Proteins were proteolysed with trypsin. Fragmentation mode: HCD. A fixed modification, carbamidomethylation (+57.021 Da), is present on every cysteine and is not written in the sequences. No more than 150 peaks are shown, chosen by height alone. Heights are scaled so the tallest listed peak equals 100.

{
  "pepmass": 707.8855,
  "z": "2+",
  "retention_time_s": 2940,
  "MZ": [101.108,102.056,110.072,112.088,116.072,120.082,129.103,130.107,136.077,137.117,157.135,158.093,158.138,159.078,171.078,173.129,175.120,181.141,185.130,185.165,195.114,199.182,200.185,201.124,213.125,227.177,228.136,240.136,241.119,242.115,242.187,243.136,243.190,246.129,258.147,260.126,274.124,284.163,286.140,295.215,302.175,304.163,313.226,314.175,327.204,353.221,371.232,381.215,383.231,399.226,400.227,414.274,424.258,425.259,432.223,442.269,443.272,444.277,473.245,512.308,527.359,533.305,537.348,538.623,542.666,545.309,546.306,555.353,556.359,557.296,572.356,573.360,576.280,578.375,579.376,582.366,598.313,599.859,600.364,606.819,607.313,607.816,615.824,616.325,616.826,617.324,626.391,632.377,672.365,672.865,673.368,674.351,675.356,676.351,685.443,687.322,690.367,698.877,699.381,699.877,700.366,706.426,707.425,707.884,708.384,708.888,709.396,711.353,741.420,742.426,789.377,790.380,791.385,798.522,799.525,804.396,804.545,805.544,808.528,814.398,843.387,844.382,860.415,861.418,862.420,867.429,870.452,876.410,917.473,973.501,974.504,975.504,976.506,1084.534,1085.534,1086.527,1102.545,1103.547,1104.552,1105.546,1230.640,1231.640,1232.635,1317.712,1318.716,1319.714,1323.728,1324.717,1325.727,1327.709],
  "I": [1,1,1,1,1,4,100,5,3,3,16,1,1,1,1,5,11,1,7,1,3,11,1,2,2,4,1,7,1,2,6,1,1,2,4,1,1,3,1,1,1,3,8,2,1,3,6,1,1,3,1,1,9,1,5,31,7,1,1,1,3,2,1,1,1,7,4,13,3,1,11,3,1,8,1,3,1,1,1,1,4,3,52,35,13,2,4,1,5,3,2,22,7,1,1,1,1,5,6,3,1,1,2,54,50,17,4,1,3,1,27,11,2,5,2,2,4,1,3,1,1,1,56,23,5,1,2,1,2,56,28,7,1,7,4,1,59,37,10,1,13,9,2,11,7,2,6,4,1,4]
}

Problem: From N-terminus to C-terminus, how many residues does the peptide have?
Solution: Residue count: 12.

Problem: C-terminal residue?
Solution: R = arginine.

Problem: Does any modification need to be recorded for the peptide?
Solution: None.

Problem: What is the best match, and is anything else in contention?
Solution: ALKELADELQER
Probability: 99%

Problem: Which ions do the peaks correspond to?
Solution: 175.12 (y_1) | 304.16 (y_2) | 432.22 (y_3) | 545.31 (y_4) | 674.35 (y_5) | 789.38 (y_6) | 860.42 (y_7) | 973.50 (y_8) | 1102.55 (y_9) | 1230.64 (y_10) | 615.82 (y_10²⁺) | 672.37 (y_11²⁺) | 185.13 (b_2) | 313.23 (b_3) | 442.27 (b_4) | 555.35 (b_5) | 626.39 (b_6) | 741.42 (b_7) | 158.09 (y_1-NH3) | 843.39 (y_7-NH3) | 1084.53 (y_9-H2O) | 606.82 (y_10-H2O²⁺) | 607.31 (y_10-NH3²⁺) | 295.22 (b_3-H2O) | 424.26 (b_4-H2O) | 537.35 (b_5-H2O) | 157.14 (a_2) | 414.27 (a_4) | 527.36 (a_5) | 698.88 (parent-H2O²⁺) | 707.88 (parent²⁺) | 240.14 (internal KE-H2O) | 242.19 (internal LK) | 243.14 (internal EL) | 258.15 (internal KE) | 314.18 (internal ELA) | 353.22 (internal LKE-H2O) | 371.23 (internal LKE) | 101.11 (imm K) | 102.06 (imm E) | 112.09 (imm R-NH3) | 158.14 (a_2 iso1) | 243.19 (internal LK iso1) | 425.26 (b_4-H2O iso1) | 443.27 (b_4 iso1) | 444.28 (b_4 iso2) | 556.36 (b_5 iso1) | 607.82 (y_10-NH3²⁺ iso1) | 616.33 (y_10²⁺ iso1) | 616.83 (y_10²⁺ iso2) | 617.32 (y_10²⁺ iso3) | 672.87 (y_11²⁺ iso1) | 673.37 (y_11²⁺ iso2) | 675.36 (y_5 iso1) | 699.38 (parent-H2O²⁺ iso1) | 699.88 (parent-H2O²⁺ iso2) | 708.38 (parent²⁺ iso1) | 708.89 (parent²⁺ iso2) | 709.40 (parent²⁺ iso3) | 742.43 (b_7 iso1) | 790.38 (y_6 iso1) | 791.39 (y_6 iso2) | 861.42 (y_7 iso1) | 862.42 (y_7 iso2) | 974.50 (y_8 iso1) | 975.50 (y_8 iso2) | 976.51 (y_8 iso3) | 1085.53 (y_9-H2O iso1) | 1103.55 (y_9 iso1) | 1104.55 (y_9 iso2) | 1105.55 (y_9 iso3) | 1231.64 (y_10 iso1) | 1232.64 (y_10 iso2)

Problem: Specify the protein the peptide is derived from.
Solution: E3 ubiquitin-protein ligase TRIM58 (TRIM58, Q8NG06), residues 228 to 239.

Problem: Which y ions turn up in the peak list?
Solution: y1, y2, y3, y4, y5, y6, y7, y8, y9, y10 and y11.